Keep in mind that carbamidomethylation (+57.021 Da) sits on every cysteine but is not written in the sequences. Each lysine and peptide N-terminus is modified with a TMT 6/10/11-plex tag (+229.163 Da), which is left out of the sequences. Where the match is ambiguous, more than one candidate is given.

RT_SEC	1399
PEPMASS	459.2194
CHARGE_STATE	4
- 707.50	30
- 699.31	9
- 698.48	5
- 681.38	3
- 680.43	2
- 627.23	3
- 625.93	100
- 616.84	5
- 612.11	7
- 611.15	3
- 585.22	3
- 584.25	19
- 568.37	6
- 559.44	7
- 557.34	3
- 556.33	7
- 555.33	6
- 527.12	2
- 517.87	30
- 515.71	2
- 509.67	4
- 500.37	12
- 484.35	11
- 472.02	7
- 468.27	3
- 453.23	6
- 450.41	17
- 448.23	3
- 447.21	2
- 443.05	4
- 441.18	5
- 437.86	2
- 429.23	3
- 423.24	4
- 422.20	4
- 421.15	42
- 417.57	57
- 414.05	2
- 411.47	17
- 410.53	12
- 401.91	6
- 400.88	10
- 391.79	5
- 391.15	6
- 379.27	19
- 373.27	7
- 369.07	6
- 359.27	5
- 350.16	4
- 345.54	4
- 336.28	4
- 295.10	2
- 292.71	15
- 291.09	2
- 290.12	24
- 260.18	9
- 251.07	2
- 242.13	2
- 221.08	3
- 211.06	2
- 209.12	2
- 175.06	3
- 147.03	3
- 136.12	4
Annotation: Y immonium 136.12, y1 175.06, y2 290.12, y4++ 292.71, b8+++ 379.27, y6++ 400.88, b9+++ 417.57, y3 421.15, y3 13C 422.20, y7++ 450.41, b7++ 517.87, y4 584.25, y4 13C 585.22, b9++ 625.93, y5 699.31, b10++ 707.50
Best candidate: YNHHPGVTDYMDR (0.99)
Modified residues: only the fixed ones | Formula: C77[13C]4H117N22[15N]O24S | Source protein: Mesoderm induction early response protein 3 (MIER3, Q7Z3K6) | Location: 344-356

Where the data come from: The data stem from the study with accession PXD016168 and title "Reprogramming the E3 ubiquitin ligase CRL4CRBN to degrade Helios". The sample is from Homo sapiens. The sample: run type: fraction series; strain: Jurkat; material: cells; health: T-cell acute lymphoblastic leukemia cell line; time: 4 hours; tmt channels: vehicle (DMSO) x3, ALV1 1 µM, ALV2 1 µM; fraction: 7. The peptides come from proteins digested with trypsin. Tandem mass spectra were obtained on Orbitrap Fusion Lumos by means of CID fragmentation. Fragment tolerance: 0.5 m/z.